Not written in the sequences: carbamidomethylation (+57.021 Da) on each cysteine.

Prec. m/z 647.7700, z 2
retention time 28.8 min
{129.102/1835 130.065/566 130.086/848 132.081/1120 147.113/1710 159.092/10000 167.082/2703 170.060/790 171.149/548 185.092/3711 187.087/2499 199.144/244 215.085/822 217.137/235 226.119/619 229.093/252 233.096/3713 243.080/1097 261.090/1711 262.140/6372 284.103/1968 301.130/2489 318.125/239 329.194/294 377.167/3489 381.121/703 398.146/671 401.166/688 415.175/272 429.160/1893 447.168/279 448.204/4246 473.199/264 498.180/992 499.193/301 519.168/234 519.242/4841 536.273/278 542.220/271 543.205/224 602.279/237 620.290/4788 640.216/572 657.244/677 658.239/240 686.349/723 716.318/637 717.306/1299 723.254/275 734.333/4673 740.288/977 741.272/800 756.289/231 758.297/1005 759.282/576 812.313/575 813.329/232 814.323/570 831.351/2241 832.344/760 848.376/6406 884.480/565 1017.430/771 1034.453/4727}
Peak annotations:
m/z 129.102: y1-H2O+
m/z 130.086: y1-NH3+
m/z 147.113: y1+
m/z 159.092: imm W
m/z 229.093: int NN
m/z 233.096: a2+
m/z 243.080: b2-H2O+
m/z 261.090: b2+
m/z 262.140: y2+
m/z 301.130: int WN
m/z 318.125: int MW
m/z 377.167: y3+
m/z 415.175: int WNN
m/z 429.160: b3-H2O+
m/z 447.168: b3+
m/z 448.204: y4+
m/z 519.242: y5+
m/z 543.205: b4-H2O+
m/z 602.279: y6-H2O+
m/z 620.290: y6+
m/z 657.244: b5-H2O+
m/z 716.318: y7-H2O+
m/z 717.306: y7-NH3+
m/z 734.333: y7+
m/z 758.297: b6-H2O+
m/z 759.282: b6-NH3+
m/z 831.351: y8-NH3+
m/z 848.376: y8+
m/z 1017.430: y9-NH3+
m/z 1034.453: y9+
Best hit: EMWNNTAADDK
Match probability: 0.99
Alternatives: none
PTMs: none | Chemical formula: C53H79N15O21S | Precursor error: -3.2 ppm | Bonds covered: 9 of 10 | Neutral mass: 1293.525 Da | Residues whose order the peaks leave open: E1-M2

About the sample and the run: Sample species: Homo sapiens. Peptides were fragmented with HCD.